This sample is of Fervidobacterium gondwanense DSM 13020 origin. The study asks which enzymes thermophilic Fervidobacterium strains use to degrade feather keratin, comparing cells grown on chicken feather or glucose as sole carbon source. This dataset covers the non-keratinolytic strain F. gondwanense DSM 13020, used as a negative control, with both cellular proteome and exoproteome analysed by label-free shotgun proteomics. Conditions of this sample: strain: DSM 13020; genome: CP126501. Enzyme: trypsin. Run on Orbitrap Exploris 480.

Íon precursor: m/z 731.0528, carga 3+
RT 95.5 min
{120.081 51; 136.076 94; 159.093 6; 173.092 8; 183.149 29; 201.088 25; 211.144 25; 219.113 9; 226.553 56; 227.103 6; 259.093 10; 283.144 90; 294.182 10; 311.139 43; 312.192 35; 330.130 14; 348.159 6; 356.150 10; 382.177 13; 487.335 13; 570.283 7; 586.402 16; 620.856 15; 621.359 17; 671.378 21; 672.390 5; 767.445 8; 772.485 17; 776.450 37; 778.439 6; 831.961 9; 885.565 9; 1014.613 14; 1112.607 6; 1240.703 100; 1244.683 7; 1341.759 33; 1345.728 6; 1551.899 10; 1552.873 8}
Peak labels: 1240.703: y10+, 136.076: immonium Y, 283.144: a2+, 120.081: immonium F, 311.139: b2+, 776.450: y13++, 312.192: int(PIT), 1341.759: y11+, 183.149: int(PI-CO), 211.144: int(PI), 201.088: int(AE), 671.378: y11++, 772.485: y6+, 621.359: y10++ iso1, 586.402: y5+, 620.856: y10++, 330.130: int(AEE), 1014.613: y8+, 382.177: b3+, 487.335: y4+, 294.182: int(PIT-H2O), 259.093: int(EE), 1551.899: y13+, 885.565: y7+, 831.961: y14-H2O++, 219.113: int(FA), 767.445: y13-H2O++, 173.092: int(AE-CO), 159.093: immonium W, 227.103: int(EP)
Proposed sequence: YFAEEPITPEELWVALRK [secure, 99%]
PTMs: none; Monoisotopic mass: 2190.1361 Da; Matched intensity: 87%; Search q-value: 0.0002; Source protein: Elongation factor G (SAMN02745226_00200, A0A1M7RV98); Location: 215-232; Measured neutral mass: 2190.137 Da